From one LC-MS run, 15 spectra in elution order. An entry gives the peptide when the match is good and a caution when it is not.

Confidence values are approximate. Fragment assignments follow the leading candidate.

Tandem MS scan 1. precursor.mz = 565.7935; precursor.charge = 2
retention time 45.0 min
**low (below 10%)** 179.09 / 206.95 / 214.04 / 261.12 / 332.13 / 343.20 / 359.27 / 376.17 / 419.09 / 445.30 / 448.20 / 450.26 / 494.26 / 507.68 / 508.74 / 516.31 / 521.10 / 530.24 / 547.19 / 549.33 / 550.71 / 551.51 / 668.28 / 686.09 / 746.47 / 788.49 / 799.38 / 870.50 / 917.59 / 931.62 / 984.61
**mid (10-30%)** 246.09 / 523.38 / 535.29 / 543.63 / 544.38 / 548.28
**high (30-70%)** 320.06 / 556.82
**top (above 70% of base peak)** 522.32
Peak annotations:
ion	m/z
y2 +NK	261.12
y3 +A	332.13
y4 +L	445.30
y5 +A	516.31
y8 +GNT	788.49
y9 +E	917.59
y10^2+ +V	508.74
b2 +(+43.01)-AV	214.04
b3 +E	343.20
b8	799.38
b9 +A	870.50
b10 +N	984.61
b7-18	668.28
precursor-18^2+	556.82
Putative peptide: (+43.01)-AVEGNTALANK (prob. 85%)
Monoisotopic mass: 1129.5728 Da
Error: -0.3 ppm
Share of listed intensity explained: 26%
Residues the ladder does not order: G4-T6

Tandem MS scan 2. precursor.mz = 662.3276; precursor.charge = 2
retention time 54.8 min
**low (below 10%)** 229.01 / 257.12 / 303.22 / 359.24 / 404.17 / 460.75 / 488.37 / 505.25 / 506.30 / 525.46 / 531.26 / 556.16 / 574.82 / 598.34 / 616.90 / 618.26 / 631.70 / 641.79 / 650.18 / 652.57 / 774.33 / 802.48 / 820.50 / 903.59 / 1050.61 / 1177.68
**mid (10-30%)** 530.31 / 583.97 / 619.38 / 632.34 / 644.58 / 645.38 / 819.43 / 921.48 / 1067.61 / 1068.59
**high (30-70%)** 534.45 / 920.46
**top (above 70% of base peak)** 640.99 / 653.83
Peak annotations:
ion	m/z
y2 +RK	303.22
y4 +NI	530.31
y6 +C(+57.02)E	819.43
y7 +T	920.46
y7^2+	460.75
y8 +F	1067.61
y8^2+	534.45
y9^2+ +V	583.97
b2 +(+43.01)-NV	257.12
b3 +F	404.17
b4 +T	505.25
b9	1177.68
y6-17	802.48
y8-17	1050.61
y8-18^2+	525.46
y9-18^2+	574.82
a2	229.01
y6 isotope	820.50
y7 isotope	921.48
y8 isotope	1068.59
Putative peptide: (+43.01)-NVFTC(+57.02)ENIRK (prob. 90%)
Monoisotopic mass: 1322.6401 Da
Error: +0.4 ppm
Share of listed intensity explained: 46%
Residues the ladder does not order: C5-E6, N7-I8

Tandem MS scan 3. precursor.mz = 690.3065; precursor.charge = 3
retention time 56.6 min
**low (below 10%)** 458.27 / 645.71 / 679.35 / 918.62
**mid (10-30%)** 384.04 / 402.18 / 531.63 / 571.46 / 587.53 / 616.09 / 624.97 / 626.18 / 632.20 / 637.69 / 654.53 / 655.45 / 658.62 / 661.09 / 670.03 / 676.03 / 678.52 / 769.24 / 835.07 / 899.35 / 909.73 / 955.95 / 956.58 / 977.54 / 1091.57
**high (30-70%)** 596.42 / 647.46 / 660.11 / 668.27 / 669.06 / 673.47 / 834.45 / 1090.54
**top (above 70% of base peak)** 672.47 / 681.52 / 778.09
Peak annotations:
ion	m/z
y13^2+	778.09
y14^2+ +L	834.45
y15^2+ +E	899.35
y17^2+ +GG	955.95
b4	402.18
b4-18	384.04
y11^2+ or b11^2+	632.20
b16^2+ or y16-18^2+	918.62
Putative peptide: (+43.01)-DGGELYQRADDNEETVSK (prob. 35%)

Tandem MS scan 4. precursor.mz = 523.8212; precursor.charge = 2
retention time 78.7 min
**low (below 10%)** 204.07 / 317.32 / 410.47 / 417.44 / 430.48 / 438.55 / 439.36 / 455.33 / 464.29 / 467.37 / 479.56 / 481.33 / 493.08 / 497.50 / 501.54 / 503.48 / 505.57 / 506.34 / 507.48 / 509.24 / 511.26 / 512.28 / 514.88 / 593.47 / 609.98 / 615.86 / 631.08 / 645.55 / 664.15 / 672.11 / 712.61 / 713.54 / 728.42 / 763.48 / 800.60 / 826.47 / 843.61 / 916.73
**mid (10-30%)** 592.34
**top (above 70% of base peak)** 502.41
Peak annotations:
ion	m/z
y2 +GK	204.07
y6	592.34
y7 +K(+43.01)	763.48
y9^2+ +GL	467.37
b4	455.33
b5-17	509.24
precursor-18^2+	514.88
y6 isotope	593.47
Putative peptide: LGLK(+43.01)AGFIGK (prob. 85%)
Monoisotopic mass: 1045.6284 Da
Error: -0.5 ppm
Share of listed intensity explained: 20%
Residues the ladder does not order: G2-L3, A5-I8, G9-K10

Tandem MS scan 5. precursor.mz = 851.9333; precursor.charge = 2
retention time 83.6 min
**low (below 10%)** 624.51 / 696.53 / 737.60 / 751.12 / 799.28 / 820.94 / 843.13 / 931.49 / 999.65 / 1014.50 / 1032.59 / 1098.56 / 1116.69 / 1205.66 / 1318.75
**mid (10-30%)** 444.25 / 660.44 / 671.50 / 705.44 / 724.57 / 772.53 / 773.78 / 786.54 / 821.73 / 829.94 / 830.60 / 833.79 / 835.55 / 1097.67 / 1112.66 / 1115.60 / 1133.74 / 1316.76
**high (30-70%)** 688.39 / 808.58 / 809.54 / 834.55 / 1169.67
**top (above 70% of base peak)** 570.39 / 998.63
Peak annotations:
ion	m/z
y6	570.39
y7 +T	671.50
y8 +T	772.53
y10 +PE	998.63
y11 +N	1112.66
y12 +G	1169.67
y13 +F	1316.76
y14^2+ +M	724.57
b7	705.44
b9 +PE	931.49
b10 +T	1032.59
b11 +T	1133.74
b15^2+	751.12
b16^2+ +A	786.54
b7-17	688.39
b10-18	1014.50
b11-18	1115.60
precursor-18^2+	843.13
y10 isotope	999.65
Putative peptide: VGVMFGNPETTPGGRAL (prob. 99%)
Monoisotopic mass: 1701.8508 Da
Error: +0.7 ppm
Share of listed intensity explained: 58%
Peptide ends: one end was not made by the enzyme
Residues the ladder does not order: V1-V3, P8-E9, P12-R15

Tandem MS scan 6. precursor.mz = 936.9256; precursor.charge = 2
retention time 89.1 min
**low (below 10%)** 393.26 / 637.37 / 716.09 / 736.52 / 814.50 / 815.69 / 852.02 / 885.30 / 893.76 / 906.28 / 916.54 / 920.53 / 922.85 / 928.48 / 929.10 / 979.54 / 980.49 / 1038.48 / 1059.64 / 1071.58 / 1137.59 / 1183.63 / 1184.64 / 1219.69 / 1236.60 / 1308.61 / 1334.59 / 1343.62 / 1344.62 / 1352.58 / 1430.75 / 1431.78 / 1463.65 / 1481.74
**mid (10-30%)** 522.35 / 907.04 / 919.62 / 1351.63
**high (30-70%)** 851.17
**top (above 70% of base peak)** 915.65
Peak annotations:
ion	m/z
y3 +FVK	393.26
y4 +E	522.35
y5 +D	637.37
y6 +V	736.52
y8 +KD	979.54
y10 +GF	1183.63
y11 +C(+57.02)	1343.62
y12 +S	1430.75
y12^2+	716.09
y14^2+ +AQ	815.69
y15^2+ +A	851.17
b10	1137.59
b11 +V	1236.60
b12 +D	1351.63
b14^2+ +EF	814.50
b11-17	1219.69
b12-17	1334.59
b13-17	1463.65
y8 isotope	980.49
y10 isotope	1184.64
y11 isotope	1344.62
b12 isotope	1352.58
y12 isotope	1431.78
Putative peptide: (+43.01)-EAAQSC(+57.02)GFKDVDEFVK (prob. 80%)

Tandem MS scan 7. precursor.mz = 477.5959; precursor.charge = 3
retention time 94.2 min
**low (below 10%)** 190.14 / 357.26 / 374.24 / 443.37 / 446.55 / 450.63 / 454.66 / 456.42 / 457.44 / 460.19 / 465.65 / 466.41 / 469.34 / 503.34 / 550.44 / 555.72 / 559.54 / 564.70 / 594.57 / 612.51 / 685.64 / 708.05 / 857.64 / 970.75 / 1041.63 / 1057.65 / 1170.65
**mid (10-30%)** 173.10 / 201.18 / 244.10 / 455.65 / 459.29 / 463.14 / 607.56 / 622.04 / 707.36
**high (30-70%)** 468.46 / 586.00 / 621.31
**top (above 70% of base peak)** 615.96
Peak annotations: none
Putative peptide: not identified

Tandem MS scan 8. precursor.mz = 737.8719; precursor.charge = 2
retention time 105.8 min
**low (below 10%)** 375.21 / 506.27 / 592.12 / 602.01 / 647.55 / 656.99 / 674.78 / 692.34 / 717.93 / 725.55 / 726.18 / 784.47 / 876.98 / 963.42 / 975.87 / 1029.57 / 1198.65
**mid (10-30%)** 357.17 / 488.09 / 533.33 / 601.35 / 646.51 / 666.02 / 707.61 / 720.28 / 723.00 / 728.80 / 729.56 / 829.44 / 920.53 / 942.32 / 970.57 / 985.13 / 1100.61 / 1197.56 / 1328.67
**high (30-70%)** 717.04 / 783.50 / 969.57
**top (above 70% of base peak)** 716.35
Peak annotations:
ion	m/z
y5	533.33
y6 +L	646.51
y7 +H	783.50
y8 +W	969.57
y9 +M	1100.61
y10^2+ +T	601.35
y11^2+ +E	666.02
b3 +(+43.01)-TET	375.21
b4 +M	506.27
b5 +W	692.34
b6 +H	829.44
b7 +L	942.32
b8 +S	1029.57
b11 +SVI	1328.67
y11-18^2+	656.99
b3-18	357.17
b4-18	488.09
b10-18	1197.56
precursor-18^2+	728.80
y6 isotope	647.55
y7 isotope	784.47
y8 isotope	970.57
b10-18 isotope	1198.65
Putative peptide: (+43.01)-TETMWHLSSVIK (prob. 90%)
Monoisotopic mass: 1473.7286 Da
Error: +0.4 ppm
Share of listed intensity explained: 52%
Residues the ladder does not order: S9-I11

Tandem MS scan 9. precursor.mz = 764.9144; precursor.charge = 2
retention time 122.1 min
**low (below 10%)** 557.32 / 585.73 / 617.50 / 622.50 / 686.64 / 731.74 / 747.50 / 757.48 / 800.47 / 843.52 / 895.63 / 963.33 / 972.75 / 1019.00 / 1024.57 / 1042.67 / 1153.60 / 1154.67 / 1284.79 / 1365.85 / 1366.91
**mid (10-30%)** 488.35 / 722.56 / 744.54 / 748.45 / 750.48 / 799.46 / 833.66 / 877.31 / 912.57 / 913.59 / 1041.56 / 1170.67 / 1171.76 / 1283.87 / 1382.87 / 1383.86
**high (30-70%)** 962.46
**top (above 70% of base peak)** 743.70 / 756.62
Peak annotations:
ion	m/z
y4	488.35
y5 +E	617.50
y7 +LI	843.52
y8 +E	972.75
y10^2+ +RD	622.50
b4	557.32
b5 +E	686.64
b6 +L	799.46
b7 +I	912.57
b8 +E	1041.56
b9 +E	1170.67
b10 +L	1283.87
b11 +V	1382.87
b7-17	895.63
b8-17	1024.57
b9-17	1153.60
b11-17	1365.85
b6 isotope	800.47
b7 isotope	913.59
b8 isotope	1042.67
b9 isotope	1171.76
b10 isotope	1284.79
b11-17 isotope	1366.91
b11 isotope	1383.86
Putative peptide: (+43.01)-LERDELIEELVK (prob. 85%)
Monoisotopic mass: 1527.8144 Da
Error: -0.1 ppm
Share of listed intensity explained: 43%
Residues the ladder does not order: L1-E2, R3-D4

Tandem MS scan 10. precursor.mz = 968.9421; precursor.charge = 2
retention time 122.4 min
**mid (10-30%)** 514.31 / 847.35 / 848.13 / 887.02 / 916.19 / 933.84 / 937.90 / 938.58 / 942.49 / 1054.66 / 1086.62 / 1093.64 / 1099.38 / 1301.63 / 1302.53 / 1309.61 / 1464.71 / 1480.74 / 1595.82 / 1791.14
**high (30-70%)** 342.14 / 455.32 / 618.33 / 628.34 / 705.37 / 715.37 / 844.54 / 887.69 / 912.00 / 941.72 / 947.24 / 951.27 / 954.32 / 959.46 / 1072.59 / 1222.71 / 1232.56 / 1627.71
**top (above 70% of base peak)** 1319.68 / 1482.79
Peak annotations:
ion	m/z
y4	514.31
y5 +N	628.34
y6 +S	715.37
y7 +E	844.54
y8 +D	959.46
y9 +I	1072.59
y10 +C(+57.02)	1232.56
y11 +S	1319.68
y12 +Y	1482.79
y13 +L	1595.82
y15^2+ +QV	912.00
b3 +(+43.01)-AQV	342.14
b4 +L	455.32
b5 +Y	618.33
b6 +S	705.37
b9 +C(+57.02)ID	1093.64
b10 +E	1222.71
b11 +S	1309.61
b13 +NG	1480.74
b14 +F	1627.71
y11-18	1301.63
y12-18	1464.71
b7-18	847.35
Putative peptide: (+43.01)-AQVLYSC(+57.02)IDESNGFYK (prob. 90%)
Monoisotopic mass: 1935.8673 Da
Error: +1.2 ppm
Share of listed intensity explained: 73%
Residues the ladder does not order: Q2-V3, Y15-K16

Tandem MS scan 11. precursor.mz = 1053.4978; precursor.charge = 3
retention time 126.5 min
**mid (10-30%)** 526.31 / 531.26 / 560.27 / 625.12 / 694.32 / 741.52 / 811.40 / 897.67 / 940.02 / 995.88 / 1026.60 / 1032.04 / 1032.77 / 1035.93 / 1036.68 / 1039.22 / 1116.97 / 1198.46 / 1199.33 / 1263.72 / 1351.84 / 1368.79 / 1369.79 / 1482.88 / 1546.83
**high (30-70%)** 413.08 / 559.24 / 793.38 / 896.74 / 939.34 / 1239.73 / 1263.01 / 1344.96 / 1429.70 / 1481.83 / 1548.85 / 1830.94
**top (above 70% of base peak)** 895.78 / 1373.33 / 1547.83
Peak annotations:
ion	m/z
y5	741.52
y13^2+	895.78
y14^2+ +S	939.34
y15^2+ +L	995.88
y17^2+ +IE	1116.97
y18^2+ +Y	1198.46
y19^2+ +E	1263.01
b12	1369.79
Putative peptide: TAELGYEYIELSPREDFC(+57.02)PFYK(+43.01)YPK (prob. 20%); else TAELGYEYIELSPREDFC(+57.02)PFYKYPK(+43.01) (prob. 5%)

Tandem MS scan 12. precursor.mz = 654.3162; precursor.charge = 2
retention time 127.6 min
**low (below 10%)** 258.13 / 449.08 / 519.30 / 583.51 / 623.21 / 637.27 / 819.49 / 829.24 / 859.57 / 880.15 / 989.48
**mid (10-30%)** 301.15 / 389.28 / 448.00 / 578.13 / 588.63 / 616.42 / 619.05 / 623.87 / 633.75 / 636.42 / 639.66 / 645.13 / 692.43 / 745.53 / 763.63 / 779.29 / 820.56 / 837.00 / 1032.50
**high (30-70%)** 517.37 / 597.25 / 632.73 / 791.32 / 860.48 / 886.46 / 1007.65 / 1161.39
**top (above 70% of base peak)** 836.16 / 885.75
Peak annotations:
ion	m/z
y3 +LEK	389.28
y4 +Q	517.37
y5 +V	616.42
y6 +E	745.53
y7 +D	860.48
y8 +F	1007.65
y9^2+ +W	597.25
b2 +(+43.01)-AW	301.15
b5 +FDE	692.43
b6 +V	791.32
b8 +QL	1032.50
y2-18	258.13
y8-18	989.48
Putative peptide: (+43.01)-AWFDEVQLEK (prob. 80%)

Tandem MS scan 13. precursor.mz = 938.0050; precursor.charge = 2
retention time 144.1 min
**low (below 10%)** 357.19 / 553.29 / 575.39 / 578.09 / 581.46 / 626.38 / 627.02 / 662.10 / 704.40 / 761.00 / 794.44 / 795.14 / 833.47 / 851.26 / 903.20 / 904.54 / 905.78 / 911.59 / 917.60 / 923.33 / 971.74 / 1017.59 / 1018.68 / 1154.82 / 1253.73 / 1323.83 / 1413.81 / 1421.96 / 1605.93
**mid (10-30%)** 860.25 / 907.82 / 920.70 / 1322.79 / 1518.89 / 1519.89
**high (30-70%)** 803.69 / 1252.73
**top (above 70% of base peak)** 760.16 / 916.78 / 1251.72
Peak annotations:
ion	m/z
y4	575.39
y5 +E	704.40
y6 +E	833.47
y7 +A	904.54
y8 +L	1017.59
y9^2+ +H	578.09
y10 +P	1251.72
y10^2+	626.38
y11 +A	1322.79
y11^2+	662.10
y13 +PV	1518.89
y13^2+	760.16
y14 +S	1605.93
y14^2+	803.69
y15^2+ +L	860.25
b3 +(+43.01)-LLS	357.19
b5 +PV	553.29
b9	971.74
b13	1413.81
y14-18^2+	794.44
y8 isotope	1018.68
y10 isotope	1252.73
y11 isotope	1323.83
y13 isotope	1519.89
Putative peptide: (+43.01)-LLSPVAPHLAEELWEK (prob. 85%)
Monoisotopic mass: 1873.9938 Da
Error: +0.9 ppm
Share of listed intensity explained: 68%
Residues the ladder does not order: P4-V5, W14-K16

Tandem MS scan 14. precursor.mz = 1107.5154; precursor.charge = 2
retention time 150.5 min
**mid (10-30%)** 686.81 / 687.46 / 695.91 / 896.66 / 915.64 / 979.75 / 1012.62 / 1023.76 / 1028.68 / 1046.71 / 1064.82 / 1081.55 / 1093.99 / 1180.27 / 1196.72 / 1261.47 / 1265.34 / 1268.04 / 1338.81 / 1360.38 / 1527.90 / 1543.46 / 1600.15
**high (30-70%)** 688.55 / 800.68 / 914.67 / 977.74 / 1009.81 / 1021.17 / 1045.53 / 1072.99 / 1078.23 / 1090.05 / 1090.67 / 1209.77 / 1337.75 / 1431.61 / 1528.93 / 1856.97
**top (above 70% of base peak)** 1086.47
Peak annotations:
ion	m/z
y7	687.46
y8 +I	800.68
y9 +N	914.67
y10 +M	1045.53
y12 +EY	1337.75
b12	1527.90
y9-18	896.66
y10-17	1028.68
y10 isotope	1046.71
y12 isotope	1338.81
Putative peptide: (+43.01)-MLDVNNFEYMNIGLASPDK (prob. 25%)

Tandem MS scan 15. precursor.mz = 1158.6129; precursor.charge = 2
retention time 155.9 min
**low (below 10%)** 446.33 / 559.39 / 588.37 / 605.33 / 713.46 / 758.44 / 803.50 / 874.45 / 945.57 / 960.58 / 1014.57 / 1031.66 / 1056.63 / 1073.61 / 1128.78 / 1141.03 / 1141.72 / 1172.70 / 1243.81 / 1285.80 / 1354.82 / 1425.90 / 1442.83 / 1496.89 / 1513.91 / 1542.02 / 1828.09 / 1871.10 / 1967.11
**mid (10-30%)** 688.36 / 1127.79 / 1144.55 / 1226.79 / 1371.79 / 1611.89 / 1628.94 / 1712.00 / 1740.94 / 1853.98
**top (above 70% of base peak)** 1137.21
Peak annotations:
ion	m/z
y4	446.33
y5 +I	559.39
y6 +E	688.36
y7 +D	803.50
y8 +A	874.45
y9 +A	945.57
y10 +Q	1073.61
y11 +V	1172.70
y12 +I	1285.80
y15 +GQA	1542.02
y17 +GI	1712.00
b4	605.33
b8	960.58
b9 +A	1031.66
b10 +I	1144.55
b11 +V	1243.81
b12 +Q	1371.79
b13 +A	1442.83
b14 +A	1513.91
b15 +D	1628.94
b17 +EI	1871.10
y10-17	1056.63
b4-17	588.37
b6-17	758.44
b9-17	1014.57
b10-17	1127.79
b11-17	1226.79
b12-17	1354.82
b13-17	1425.90
b14-17	1496.89
b15-17	1611.89
b16-17	1740.94
b17-17	1853.98
b18-17	1967.11
b10-17 isotope	1128.78
Putative peptide: (+43.01)-RLYEGIGQAIVQAADEILEGK (prob. 80%)

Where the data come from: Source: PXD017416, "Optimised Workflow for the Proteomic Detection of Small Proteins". Sample origin: Bacillus subtilis subsp. subtilis str. 168. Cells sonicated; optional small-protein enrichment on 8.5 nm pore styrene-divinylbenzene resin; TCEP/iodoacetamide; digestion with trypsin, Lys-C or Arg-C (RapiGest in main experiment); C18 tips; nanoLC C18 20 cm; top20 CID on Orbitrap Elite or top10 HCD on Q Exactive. The sample: strain: 168 trp+; material: cells; extract: Lys-C digest; method: LTQ Orbitrap Elite, CID. Proteins were cut into peptides with trypsin. How were the ions fragmented? By CID. MS2 resolution: low (0.5 m/z tolerance).